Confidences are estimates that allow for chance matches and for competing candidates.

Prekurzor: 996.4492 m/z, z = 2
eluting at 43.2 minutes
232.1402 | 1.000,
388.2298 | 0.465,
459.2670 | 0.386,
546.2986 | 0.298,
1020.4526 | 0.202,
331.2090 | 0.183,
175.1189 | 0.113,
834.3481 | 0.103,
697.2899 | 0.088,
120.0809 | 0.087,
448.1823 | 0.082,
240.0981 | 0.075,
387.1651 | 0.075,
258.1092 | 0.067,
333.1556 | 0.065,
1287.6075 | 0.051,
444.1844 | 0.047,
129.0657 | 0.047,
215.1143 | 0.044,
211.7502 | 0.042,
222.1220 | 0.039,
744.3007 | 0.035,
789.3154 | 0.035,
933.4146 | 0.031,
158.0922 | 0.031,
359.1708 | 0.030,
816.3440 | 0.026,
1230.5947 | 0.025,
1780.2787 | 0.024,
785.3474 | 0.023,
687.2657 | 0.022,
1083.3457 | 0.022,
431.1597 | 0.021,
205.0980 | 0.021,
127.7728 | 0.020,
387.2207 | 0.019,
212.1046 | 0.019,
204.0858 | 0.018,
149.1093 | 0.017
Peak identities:
175.1189 → y1
232.1402 → y2
331.2090 → y3
388.2298 → y4
459.2670 → y5
546.2986 → y6
697.2899 → y7
834.3481 → y8
933.4146 → y9
1020.4526 → y10
1230.5947 → y12
1287.6075 → y13
258.1092 → b2
158.0922 → y1-NH3
215.1143 → y2-NH3
816.3440 → y8-H2O
240.0981 → b2-H2O
387.1651 → b3-H2O
444.1844 → b4-H2O
687.2657 → b6-H2O
744.3007 → b7-H2O
129.0657 → AG internal
205.0980 → FG internal
333.1556 → QFG internal
448.1823 → FGQD internal
120.0809 → immonium F
Sequences that fit:
1) EQFGQDGPISVHC[+47.9847]SAGVGR (0.90)
Chemical formula: C81H126N26O31S; Calculated mass: 1990.8803 Da; Error: +1.8 ppm; Bond coverage: 13 of 18; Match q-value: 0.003; Observed mass: 1990.884 Da; Residues the ladder does not order: E1-Q2, F3-D6, P8-I9

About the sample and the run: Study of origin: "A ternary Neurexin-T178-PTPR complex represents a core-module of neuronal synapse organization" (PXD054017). Species listed for the study: Mus musculus and Rattus norvegicus. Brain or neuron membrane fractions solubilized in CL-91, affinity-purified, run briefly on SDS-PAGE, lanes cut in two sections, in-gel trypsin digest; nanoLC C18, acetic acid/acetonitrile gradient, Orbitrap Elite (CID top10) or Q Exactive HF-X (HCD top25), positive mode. The protease here was trypsin.